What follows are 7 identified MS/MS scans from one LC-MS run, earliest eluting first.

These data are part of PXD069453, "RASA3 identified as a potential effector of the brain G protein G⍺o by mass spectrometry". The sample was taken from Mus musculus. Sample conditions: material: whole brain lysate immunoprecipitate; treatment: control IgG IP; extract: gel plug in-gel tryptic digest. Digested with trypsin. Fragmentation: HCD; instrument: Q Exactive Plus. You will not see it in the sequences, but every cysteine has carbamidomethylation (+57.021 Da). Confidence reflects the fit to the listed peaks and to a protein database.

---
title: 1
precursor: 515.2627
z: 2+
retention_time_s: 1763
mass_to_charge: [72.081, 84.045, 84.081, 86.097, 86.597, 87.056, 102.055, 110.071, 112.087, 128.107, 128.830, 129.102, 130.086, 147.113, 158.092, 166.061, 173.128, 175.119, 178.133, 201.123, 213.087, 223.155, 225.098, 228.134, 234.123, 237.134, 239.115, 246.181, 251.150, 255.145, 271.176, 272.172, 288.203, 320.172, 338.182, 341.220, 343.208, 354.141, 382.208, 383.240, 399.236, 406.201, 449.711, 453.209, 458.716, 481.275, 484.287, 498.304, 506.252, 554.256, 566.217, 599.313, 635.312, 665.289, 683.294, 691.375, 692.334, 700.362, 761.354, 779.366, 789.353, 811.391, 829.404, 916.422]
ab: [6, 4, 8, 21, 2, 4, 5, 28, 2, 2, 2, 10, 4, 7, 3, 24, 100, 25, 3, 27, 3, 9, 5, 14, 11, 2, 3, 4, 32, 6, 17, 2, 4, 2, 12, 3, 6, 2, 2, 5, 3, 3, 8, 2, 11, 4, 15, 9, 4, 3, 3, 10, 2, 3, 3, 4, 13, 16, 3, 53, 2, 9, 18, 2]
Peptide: IHSGYEAPR
Assignment confidence: 0.90
Other contenders: n/a
PTMs: none
Monoisotopic mass: 1028.5039 Da
Mass error: +6.7 ppm
Matched intensity: 40%
Peak identities: 175.119 = y1 +R, 272.172 = y2 +P, 343.208 = y3 +A, 635.312 = y5 +YE, 692.334 = y6 +G, 779.366 = y7 +S, 916.422 = y8 +H, 458.716 = y8++, 251.150 = b2 +IH, 338.182 = b3 +S, 158.092 = y1-NH3, 255.145 = y2-NH3, 761.354 = y7-H2O, 449.711 = y8-H2O++, 320.172 = b3-H2O, 223.155 = a2, 506.252 = parent-H2O++, 84.045 = immonium E-H2O, 86.097 = immonium L/I, 102.055 = immonium E, 110.071 = immonium H, 112.087 = immonium R-NH3

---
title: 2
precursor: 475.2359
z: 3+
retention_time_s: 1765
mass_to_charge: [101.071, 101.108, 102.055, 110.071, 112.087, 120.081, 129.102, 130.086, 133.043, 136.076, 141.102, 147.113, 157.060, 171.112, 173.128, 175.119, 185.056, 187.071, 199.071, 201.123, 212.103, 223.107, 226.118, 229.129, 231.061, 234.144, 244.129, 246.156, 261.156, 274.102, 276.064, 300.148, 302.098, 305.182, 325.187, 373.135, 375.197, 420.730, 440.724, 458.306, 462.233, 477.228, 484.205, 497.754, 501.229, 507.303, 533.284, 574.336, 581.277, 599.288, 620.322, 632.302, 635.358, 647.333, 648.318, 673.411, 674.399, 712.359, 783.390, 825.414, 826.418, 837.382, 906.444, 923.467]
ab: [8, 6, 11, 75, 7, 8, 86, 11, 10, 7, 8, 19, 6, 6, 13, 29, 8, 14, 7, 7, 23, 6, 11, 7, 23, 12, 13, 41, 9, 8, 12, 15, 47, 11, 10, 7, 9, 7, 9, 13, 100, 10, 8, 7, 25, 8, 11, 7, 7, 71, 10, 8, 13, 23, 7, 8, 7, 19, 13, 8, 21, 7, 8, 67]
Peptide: KDDAAPNLHSEAR
Assignment confidence: 0.99
Other contenders: n/a
PTMs: none
Monoisotopic mass: 1422.6852 Da
Mass error: +0.5 ppm
Matched intensity: 61%
Peak identities: 175.119 = y1 +R, 246.156 = y2 +A, 375.197 = y3 +E, 462.233 = y4 +S, 599.288 = y5 +H, 300.148 = y5++, 826.418 = y7 +NL, 923.467 = y8 +P, 497.754 = y9++ +A, 244.129 = b2 +KD, 501.229 = b5 +DAA, 825.414 = b8 +PNL, 229.129 = y2-NH3, 223.107 = y4-NH3++, 581.277 = y5-H2O, 906.444 = y8-NH3, 226.118 = b2-H2O, 484.205 = b5-NH3, 101.108 = a1, 187.071 = int(DA), 212.103 = int(PN), 231.061 = int(DD), 302.098 = int(DDA), 325.187 = int(PNL), 373.135 = int(DDAA), 102.055 = immonium E, 110.071 = immonium H, 112.087 = immonium R-NH3

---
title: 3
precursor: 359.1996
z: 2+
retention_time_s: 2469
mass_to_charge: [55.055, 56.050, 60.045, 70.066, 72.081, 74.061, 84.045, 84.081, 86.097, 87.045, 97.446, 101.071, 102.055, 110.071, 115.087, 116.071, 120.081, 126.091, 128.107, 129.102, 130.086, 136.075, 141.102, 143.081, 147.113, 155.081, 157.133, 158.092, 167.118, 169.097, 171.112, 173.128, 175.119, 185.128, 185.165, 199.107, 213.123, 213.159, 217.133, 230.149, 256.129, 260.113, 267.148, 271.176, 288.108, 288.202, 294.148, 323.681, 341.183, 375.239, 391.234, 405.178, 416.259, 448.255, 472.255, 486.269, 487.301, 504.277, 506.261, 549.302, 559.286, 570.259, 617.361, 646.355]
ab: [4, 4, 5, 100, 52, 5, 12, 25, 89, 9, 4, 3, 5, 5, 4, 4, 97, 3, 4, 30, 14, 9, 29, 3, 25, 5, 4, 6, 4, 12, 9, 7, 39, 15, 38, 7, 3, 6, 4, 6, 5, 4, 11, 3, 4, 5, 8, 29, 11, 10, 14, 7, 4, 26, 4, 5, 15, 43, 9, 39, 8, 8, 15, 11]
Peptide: APTGPFK
Assignment confidence: 0.99
Other contenders: n/a
PTMs: none
Monoisotopic mass: 716.3857 Da
Mass error: -1.5 ppm
Matched intensity: 46%
Peak identities: 147.113 = y1 +K, 391.234 = y3 +PF, 448.255 = y4 +G, 549.302 = y5 +T, 646.355 = y6 +P, 323.681 = y6++, 169.097 = b2 +AP, 129.102 = y1-H2O, 130.086 = y1-NH3, 141.102 = a2, 256.129 = int(PTG), 70.066 = immonium P, 74.061 = immonium T, 84.081 = immonium K-NH3, 120.081 = immonium F

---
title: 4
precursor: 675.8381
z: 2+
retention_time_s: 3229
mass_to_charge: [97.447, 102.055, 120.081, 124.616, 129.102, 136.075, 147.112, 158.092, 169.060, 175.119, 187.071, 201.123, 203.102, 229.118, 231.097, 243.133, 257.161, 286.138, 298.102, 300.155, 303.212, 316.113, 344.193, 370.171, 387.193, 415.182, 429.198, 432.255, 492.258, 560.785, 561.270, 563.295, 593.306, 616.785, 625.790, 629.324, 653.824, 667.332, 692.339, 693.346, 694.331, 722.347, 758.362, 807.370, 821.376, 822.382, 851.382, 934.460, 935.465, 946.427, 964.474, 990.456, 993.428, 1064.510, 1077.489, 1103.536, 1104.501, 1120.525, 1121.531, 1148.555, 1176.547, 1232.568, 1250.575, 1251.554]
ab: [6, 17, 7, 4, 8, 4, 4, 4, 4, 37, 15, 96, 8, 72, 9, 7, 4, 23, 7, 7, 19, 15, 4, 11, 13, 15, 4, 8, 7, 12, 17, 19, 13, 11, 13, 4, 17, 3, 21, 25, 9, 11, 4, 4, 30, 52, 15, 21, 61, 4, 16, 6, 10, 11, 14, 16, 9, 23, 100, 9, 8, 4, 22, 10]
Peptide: TERIEETMSVR
Assignment confidence: 0.99
Other contenders: n/a
PTMs: none
Monoisotopic mass: 1349.6609 Da
Mass error: +0.5 ppm
Matched intensity: 23%
Peak identities: 175.119 = y1 +R, 492.258 = y4 +MSV, 593.306 = y5 +T, 722.347 = y6 +E, 851.382 = y7 +E, 964.474 = y8 +I, 560.785 = y9++ +R, 231.097 = b2 +TE, 387.193 = b3 +R, 629.324 = b5 +IE, 758.362 = b6 +E, 990.456 = b8 +TM, 1077.489 = b9 +S, 1176.547 = b10 +V, 158.092 = y1-NH3, 257.161 = y2-NH3, 344.193 = y3-NH3, 1103.536 = y9-NH3, 370.171 = b3-NH3, 203.102 = a2, 1148.555 = a10, 667.332 = parent-NH3++, 102.055 = immonium E
Likely also present: VEGELEEMERK [z=2] - 147.112 = y1, 229.118 = b2, 286.138 = b3, 303.212 = y2, 415.182 = b4, 432.255 = y3, 563.295 = y4, 692.339 = y5, 821.376 = y6, 934.460 = y7, 1120.525 = y9

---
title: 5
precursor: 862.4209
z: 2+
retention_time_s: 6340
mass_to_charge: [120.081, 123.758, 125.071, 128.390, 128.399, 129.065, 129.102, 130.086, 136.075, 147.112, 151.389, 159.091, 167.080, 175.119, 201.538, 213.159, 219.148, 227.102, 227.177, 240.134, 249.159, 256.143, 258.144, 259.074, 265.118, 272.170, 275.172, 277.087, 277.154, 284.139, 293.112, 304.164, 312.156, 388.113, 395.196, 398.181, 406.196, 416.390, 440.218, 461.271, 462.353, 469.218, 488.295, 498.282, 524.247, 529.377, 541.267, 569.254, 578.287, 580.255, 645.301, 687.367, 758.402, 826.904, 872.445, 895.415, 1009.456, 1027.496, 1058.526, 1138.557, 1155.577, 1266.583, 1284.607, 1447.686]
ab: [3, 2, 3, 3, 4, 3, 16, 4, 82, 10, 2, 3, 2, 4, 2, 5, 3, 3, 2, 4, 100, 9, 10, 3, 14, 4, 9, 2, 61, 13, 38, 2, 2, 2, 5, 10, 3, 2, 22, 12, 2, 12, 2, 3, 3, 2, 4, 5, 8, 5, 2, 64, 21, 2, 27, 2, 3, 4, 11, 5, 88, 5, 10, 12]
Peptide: YIYEPWNAPESVQK
Assignment confidence: 0.99
Other contenders: n/a
PTMs: none
Monoisotopic mass: 1722.8253 Da
Mass error: +1.1 ppm
Matched intensity: 87%
Peak identities: 147.112 = y1 +K, 275.172 = y2 +Q, 461.271 = y4 +SV, 687.367 = y6 +PE, 758.402 = y7 +A, 872.445 = y8 +N, 1058.526 = y9 +W, 1155.577 = y10 +P, 578.287 = y10++, 1284.607 = y11 +E, 1447.686 = y12 +Y, 277.154 = b2 +YI, 440.218 = b3 +Y, 569.254 = b4 +E, 129.102 = y1-H2O, 130.086 = y1-NH3, 258.144 = y2-NH3, 1138.557 = y10-NH3, 249.159 = a2, 541.267 = a4, 227.102 = int(EP), 256.143 = int(PW-CO), 265.118 = int(YE-CO), 284.139 = int(PW), 293.112 = int(YE), 398.181 = int(PWN), 406.196 = int(IYE), 469.218 = int(PWNA), 136.075 = immonium Y, 159.091 = immonium W

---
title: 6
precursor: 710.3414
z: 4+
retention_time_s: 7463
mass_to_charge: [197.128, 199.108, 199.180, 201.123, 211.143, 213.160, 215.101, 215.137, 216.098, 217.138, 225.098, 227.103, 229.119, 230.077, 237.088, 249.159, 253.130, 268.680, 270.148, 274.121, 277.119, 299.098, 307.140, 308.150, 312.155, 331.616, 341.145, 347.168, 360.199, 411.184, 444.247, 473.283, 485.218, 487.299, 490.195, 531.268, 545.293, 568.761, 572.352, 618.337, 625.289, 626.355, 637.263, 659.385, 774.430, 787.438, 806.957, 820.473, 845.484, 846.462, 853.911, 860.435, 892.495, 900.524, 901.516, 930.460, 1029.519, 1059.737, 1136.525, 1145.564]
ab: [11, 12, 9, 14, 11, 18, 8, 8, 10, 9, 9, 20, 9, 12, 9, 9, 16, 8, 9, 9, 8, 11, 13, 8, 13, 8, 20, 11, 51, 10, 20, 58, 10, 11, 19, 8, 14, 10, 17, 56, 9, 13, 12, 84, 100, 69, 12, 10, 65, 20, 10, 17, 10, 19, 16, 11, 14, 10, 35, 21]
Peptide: RYDKPQDSEFSPVDNCLQSVLGQR
Assignment confidence: 0.90
Other contenders: n/a
PTMs: only the fixed ones
Monoisotopic mass: 2837.3403 Da
Mass error: -1.3 ppm
Matched intensity: 30%
Peak identities: 360.199 = y3 +GQR, 473.283 = y4 +L, 572.352 = y5 +V, 659.385 = y6 +S, 787.438 = y7 +Q, 900.524 = y8 +L, 860.435 = y15++, 312.155 = int(PVD), 341.145 = int(PQD)

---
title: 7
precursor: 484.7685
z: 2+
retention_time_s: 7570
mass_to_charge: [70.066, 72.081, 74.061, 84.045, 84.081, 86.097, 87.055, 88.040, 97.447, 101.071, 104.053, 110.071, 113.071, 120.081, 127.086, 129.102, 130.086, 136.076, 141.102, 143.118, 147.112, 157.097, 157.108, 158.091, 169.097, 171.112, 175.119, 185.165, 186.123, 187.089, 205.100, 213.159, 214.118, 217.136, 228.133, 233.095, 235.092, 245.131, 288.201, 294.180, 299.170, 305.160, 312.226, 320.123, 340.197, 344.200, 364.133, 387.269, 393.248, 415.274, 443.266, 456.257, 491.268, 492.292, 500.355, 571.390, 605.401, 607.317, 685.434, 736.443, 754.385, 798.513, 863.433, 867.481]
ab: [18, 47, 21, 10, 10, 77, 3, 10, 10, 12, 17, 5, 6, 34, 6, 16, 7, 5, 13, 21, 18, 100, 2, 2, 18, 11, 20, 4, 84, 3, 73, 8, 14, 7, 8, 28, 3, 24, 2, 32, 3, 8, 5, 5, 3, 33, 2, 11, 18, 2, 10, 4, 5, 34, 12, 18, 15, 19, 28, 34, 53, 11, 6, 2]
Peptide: TMMLVVFK
Assignment confidence: 0.99
Other contenders: n/a
PTMs: none
Monoisotopic mass: 967.5235 Da
Mass error: -1.1 ppm
Matched intensity: 44%
Peak identities: 147.112 = y1 +K, 294.180 = y2 +F, 393.248 = y3 +V, 605.401 = y5 +LV, 736.443 = y6 +M, 867.481 = y7 +M, 233.095 = b2 +TM, 364.133 = b3 +M, 129.102 = y1-H2O, 130.086 = y1-NH3, 74.061 = a1, 205.100 = a2, 312.226 = int(LVV), 344.200 = int(MLV), 443.266 = int(MLVV), 72.081 = immonium V, 84.081 = immonium K-NH3, 86.097 = immonium L/I, 104.053 = immonium M, 120.081 = immonium F